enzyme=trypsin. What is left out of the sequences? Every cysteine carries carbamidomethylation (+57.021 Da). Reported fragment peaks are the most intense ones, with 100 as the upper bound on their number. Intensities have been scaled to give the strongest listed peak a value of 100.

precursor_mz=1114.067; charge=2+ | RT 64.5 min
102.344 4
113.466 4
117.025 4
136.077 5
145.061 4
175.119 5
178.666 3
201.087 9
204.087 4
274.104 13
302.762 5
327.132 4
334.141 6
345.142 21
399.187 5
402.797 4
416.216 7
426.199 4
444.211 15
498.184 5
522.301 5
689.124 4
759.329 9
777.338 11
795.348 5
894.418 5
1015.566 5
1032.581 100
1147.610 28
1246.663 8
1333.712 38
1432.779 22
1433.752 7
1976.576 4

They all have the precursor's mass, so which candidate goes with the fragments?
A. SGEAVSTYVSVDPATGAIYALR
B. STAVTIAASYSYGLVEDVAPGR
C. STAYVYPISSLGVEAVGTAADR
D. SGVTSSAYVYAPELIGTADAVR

The answer is SGEAVSTYVSVDPATGAIYALR, option A. b and y ions with a match: 13 for A, 1 for B, 1 for C and 2 for D.

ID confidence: 0.99
Fragment ions:
175.12: y1 +R
522.30: y4 +YAL
1032.58: y10
1147.61: y11 +D
1246.66: y12 +V
1333.71: y13 +S
1432.78: y14 +V
145.06: b2 +SG
274.10: b3 +E
345.14: b4 +A
444.21: b5 +V
795.35: b8 +STY
894.42: b9 +V
1015.57: y10-NH3
327.13: b4-H2O
426.20: b5-H2O
777.34: b8-H2O
416.22: a5
201.09: EA internal
399.19: SVDP internal
136.08: immonium Y